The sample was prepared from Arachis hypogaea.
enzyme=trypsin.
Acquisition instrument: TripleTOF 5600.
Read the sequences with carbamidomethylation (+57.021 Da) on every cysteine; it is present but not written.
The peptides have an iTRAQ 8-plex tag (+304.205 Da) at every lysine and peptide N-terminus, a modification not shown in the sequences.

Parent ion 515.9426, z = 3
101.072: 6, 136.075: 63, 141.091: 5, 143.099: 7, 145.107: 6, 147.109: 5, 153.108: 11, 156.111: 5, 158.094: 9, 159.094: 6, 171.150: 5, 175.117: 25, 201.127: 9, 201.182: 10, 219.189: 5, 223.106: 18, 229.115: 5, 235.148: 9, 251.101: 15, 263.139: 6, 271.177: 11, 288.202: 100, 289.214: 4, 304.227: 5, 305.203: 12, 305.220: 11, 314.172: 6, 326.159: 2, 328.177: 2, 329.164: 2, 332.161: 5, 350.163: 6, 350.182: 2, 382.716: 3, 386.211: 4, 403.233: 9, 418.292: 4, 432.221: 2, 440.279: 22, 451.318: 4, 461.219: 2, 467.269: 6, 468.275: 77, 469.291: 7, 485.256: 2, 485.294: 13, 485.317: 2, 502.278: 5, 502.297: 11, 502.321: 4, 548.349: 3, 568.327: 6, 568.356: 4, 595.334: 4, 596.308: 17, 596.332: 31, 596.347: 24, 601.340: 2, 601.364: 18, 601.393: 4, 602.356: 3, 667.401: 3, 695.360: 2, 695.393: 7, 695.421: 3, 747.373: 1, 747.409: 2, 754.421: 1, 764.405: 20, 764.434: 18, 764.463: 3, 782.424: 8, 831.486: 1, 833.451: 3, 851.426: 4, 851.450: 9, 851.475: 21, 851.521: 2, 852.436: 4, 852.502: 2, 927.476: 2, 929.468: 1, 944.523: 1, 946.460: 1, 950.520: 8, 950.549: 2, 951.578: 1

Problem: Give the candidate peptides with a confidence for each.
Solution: YQVSYVVDLR, almost certain

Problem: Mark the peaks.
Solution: 175.117 = y1, 288.202 = y2, 403.233 = y3, 502.297 = y4, 601.364 = y5, 764.434 = y6, 382.716 = y6 2+, 851.450 = y7, 950.520 = y8, 468.275 = b1, 596.332 = b2, 695.393 = b3, 782.424 = b4, 158.094 = y1-NH3, 271.177 = y2-NH3, 386.211 = y3-NH3, 747.409 = y6-NH3, 833.451 = y7-H2O, 927.476 = b5-H2O, 440.279 = a1, 667.401 = a3, 223.106 = internal-SY-CO, 229.115 = internal-DL, 251.101 = internal-SY, 263.139 = internal-YV, 314.172 = internal-VVD, 136.075 = imm(Y)

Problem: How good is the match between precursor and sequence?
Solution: Against the calculated m/z of 515.9575, the error is -28.8 ppm.

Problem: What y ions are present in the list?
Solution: y1, y2, y3, y4, y5, y6, y7 and y8.